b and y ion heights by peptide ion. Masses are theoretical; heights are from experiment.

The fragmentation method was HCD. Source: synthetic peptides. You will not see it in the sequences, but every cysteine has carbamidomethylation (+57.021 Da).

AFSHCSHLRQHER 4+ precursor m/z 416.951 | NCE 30
175.119		16 = y1
219.113		4 = b2
304.162		2 = y2
325.846		1 = y7^3
363.194		3 = y5^2
408.200		7 = y9^3
419.736		10 = y6^2
441.220		2 = y3
453.886		59 = y10^3
454.548		21 = b11^3
482.897		60 = y11^3
488.265		8 = y7^2
531.781		22 = y8^2
531.920		13 = y12^3
569.279		3 = y4
611.797		100 = y9^2
612.788		23 = b10^2
680.326		15 = y10^2
681.318		3 = b11^2
723.842		8 = y11^2

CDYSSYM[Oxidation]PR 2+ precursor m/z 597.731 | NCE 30
175.119		6 = y1
272.172		26 = y2
276.065		100 = b2
419.207		14 = y3
439.128		29 = b3
460.203		2 = y7^2
582.270		26 = y4
669.302		50 = y5
756.334		88 = y6
919.398		66 = y7
1034.425		22 = y8

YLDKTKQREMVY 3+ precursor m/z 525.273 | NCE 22
182.081		38 = y1
277.155		6 = b2
647.335		19 = b10^2
649.332		62 = y10^2
696.869		100 = b11^2
705.874		25 = y11^2

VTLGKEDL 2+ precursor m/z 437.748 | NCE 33
132.102		11 = y1
201.123		47 = b2
247.129		4 = y2
337.690		6 = y6^2
376.171		5 = y3
504.266		29 = y4
561.288		100 = y5
628.366		4 = b6
674.372		60 = y6
743.393		3 = b7
775.420		30 = y7